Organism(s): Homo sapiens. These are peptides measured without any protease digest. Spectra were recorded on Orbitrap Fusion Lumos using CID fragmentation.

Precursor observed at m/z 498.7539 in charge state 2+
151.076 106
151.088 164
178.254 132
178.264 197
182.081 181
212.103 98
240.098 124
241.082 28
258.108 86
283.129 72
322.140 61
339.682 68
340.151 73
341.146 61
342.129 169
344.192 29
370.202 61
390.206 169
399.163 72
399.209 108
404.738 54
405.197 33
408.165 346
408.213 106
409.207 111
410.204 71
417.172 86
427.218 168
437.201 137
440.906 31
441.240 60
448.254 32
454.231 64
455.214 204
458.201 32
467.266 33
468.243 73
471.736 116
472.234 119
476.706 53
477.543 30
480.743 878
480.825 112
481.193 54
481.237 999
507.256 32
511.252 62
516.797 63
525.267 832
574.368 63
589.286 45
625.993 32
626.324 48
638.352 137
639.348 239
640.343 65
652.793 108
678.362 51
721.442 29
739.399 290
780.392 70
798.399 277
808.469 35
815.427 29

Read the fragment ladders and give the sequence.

Precursor: m/z 498.7539; charge: 2+; neutral mass: 995.493 Da.

y ladder, starting at 19.018 for water plus a proton, read from the C-terminus:
y1 182.081: +163.063 = Y
y2 283.129: +101.048 = T
y3 340.151: +57.022 = G
y4 468.243: +128.092 = K
y5 525.267: +57.024 = G
y6 638.352: +113.085 = L/I
y7 739.399: +101.047 = T
Remainder from the last y ion to MH+: 257.10 = a gap that fits A + W, or E + Q (order open)

b series, N-terminal end first, starting from the mass of a proton (1.007):
b2 258.108: +257.101 = a gap that fits A + W, or E + Q (order open)
b? 815.427: +557.319 = residues left unassigned
Beyond the last b ion, up to the whole peptide (MH+, less water): 163.06 = Y

These singly charged ions give only part of the sequence: <257.101>TLGKGTY. Each L may be isoleucine.

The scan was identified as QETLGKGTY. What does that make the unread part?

- QE: calculated 257.101, observed 257.101
Whole peptide: calculated 995.492 Da, measured 995.493.

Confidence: 0.99
Fragment matches: 182.081 y1 | 240.098 b2-H2O | 241.082 b2-NH3 | 258.108 b2 | 283.129 y2 | 322.140 y3-H2O | 340.151 y3 | 341.146 b3-H2O | 342.129 b3-NH3 | 344.192 internal GKGT | 370.202 y7++ | 399.209 b8-H2O++ | 408.213 b8++ | 454.231 b4-H2O | 455.214 b4-NH3 | 468.243 y4 | 507.256 y5-H2O | 511.252 b5-H2O | 525.267 y5 | 638.352 y6 | 639.348 b6-H2O | 739.399 y7 | 798.399 b8-NH3 | 815.427 b8